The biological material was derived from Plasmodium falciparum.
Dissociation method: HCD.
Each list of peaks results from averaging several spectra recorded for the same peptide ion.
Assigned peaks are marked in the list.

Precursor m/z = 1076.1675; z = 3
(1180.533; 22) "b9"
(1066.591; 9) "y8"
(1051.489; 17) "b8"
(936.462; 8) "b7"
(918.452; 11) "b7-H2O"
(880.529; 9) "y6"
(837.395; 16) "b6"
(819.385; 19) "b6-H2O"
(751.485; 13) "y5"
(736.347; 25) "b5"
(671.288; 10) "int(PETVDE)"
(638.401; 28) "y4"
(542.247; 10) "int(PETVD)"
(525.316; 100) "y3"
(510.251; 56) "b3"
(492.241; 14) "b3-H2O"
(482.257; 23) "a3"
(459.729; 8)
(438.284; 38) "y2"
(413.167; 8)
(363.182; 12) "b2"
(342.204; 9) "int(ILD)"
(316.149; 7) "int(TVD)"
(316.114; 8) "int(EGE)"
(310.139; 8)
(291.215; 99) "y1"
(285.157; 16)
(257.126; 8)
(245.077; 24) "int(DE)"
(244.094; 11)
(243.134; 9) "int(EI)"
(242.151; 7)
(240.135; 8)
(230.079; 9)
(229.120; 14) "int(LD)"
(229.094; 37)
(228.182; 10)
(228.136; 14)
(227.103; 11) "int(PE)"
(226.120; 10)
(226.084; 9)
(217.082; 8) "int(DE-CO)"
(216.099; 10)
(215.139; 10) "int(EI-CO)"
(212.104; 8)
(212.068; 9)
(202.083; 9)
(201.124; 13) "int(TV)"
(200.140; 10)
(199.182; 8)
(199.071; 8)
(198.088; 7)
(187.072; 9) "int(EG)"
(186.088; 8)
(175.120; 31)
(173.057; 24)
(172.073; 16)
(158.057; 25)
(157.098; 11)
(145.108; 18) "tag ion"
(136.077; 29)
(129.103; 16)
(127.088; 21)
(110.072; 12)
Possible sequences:
1) [+144.1021]-MSFPETVDEILDVS[+79.9663]EDEGEELISFK[+144.1021], 99%
Modified residues: an iTRAQ 4-plex tag on the N-terminus, phosphorylation on S14 and an iTRAQ 4-plex tag on K25 | Molecular formula: C133[13C]6H217N28[15N]2O53PS | Calculated mass: 3225.4808 Da | Matched intensity: 61% | Residues whose order the peaks leave open: M1-S2, P4-E5, I10-E17, G18-E19